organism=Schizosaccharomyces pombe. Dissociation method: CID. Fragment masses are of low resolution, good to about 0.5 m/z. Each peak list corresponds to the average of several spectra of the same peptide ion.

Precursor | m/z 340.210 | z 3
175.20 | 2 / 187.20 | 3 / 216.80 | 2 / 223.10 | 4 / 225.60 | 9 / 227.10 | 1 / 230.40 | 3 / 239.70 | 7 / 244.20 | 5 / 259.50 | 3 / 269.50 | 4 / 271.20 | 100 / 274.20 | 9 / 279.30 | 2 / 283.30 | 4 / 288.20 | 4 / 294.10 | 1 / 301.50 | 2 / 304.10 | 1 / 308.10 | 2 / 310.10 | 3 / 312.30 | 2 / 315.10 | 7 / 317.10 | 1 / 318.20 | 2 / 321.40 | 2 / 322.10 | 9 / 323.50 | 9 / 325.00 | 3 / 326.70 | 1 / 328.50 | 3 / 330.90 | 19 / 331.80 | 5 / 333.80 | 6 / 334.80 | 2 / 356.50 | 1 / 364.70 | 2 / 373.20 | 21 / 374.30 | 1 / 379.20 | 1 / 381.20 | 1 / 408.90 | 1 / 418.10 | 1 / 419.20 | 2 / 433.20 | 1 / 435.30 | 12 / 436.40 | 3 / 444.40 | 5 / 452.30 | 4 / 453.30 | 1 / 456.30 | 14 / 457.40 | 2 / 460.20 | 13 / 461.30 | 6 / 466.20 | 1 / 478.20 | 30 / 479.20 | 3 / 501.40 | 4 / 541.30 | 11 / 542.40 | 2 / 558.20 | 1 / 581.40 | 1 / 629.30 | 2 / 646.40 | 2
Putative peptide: QHLVPAVVR (99%)
Modifications: none
Theoretical neutral mass: 1017.6083 Da
Share of listed intensity explained: 57%
Backbone bonds with an ion: 5 of 8
Protein match: Protein phosphatase 2C homolog C10F6.17c (SPAC10F6.17c, O14189)
Species: Schizosaccharomyces pombe
Order not fixed by the main ion series: Q1-V4
Peak annotations: 175.20 [y1], 239.70 [b4++], 271.20 [y5++], 274.20 [y2], 288.20 [b5++], 323.50 [b6++], 373.20 [y3], 374.30 [y3 13C], 444.40 [y4], 460.20 [b4-H2O], 461.30 [b4-H2O 13C], 478.20 [b4], 479.20 [b4 13C], 541.30 [y5], 542.40 [y5 13C]